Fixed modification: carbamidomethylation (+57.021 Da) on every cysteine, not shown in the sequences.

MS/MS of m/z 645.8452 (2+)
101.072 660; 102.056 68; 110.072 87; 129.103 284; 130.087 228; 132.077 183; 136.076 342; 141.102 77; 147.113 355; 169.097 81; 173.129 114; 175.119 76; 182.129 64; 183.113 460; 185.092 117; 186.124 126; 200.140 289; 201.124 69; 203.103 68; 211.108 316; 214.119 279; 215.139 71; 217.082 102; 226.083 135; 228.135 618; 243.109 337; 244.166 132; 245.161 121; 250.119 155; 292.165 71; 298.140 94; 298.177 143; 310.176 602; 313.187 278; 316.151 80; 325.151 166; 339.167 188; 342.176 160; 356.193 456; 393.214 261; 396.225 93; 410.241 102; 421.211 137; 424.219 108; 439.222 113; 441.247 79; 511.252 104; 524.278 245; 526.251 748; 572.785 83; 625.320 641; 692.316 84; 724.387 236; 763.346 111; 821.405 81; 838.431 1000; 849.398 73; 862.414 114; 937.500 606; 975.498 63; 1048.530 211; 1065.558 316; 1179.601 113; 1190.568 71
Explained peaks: 147.113 y1 +K, 692.316 y6, 763.346 y7 +A, 862.414 y8 +V, 975.498 y9 +L, 203.103 b2 +TT, 129.103 y1-H2O, 130.087 y1-NH3, 185.092 b2-H2O, 298.177 b3-H2O, 102.056 imm(E)
Candidate sequences:
  TTLLVASEDVDK: 0.90
Error: +3.4 ppm
Share of listed intensity explained: 12%
Backbone bonds with an ion: 6 of 11
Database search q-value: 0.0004
Residues whose order the peaks leave open: S7-D11

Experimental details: Proteins were cut into peptides with trypsin. MS2 fragmentation method: HCD.